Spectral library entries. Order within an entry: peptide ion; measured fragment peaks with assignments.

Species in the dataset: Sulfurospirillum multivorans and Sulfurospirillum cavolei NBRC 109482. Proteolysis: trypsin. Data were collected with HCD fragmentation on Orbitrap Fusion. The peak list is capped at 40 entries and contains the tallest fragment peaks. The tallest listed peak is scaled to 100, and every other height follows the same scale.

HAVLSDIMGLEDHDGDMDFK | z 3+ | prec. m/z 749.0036
110.071 73 immonium H
120.081 45 immonium F
129.102 40 y1-H2O
130.086 18 y1-NH3
136.076 19
147.113 38 y1
169.133 17
173.453 22
181.108 33 a2
187.144 24
197.128 21
209.103 100 b2
215.139 11
217.137 16
229.155 15
290.161 29 b3-H2O
294.181 76 y2
308.172 33 b3
316.150 12 internal LSD
421.256 15 b4
425.239 14
540.249 14 y4
623.315 27 b6
650.900 11
712.298 14 y6
736.399 22 b7
824.379 12
827.325 11 y7
887.556 11
888.453 13
924.462 12 b9
958.593 12
964.384 14 y8
969.417 11 y17²⁺
976.413 21 b18²⁺
1018.952 11 y18²⁺
1079.410 13 y9
1085.384 11
1208.453 13 y10
1378.559 19 y12
Conf.: almost certain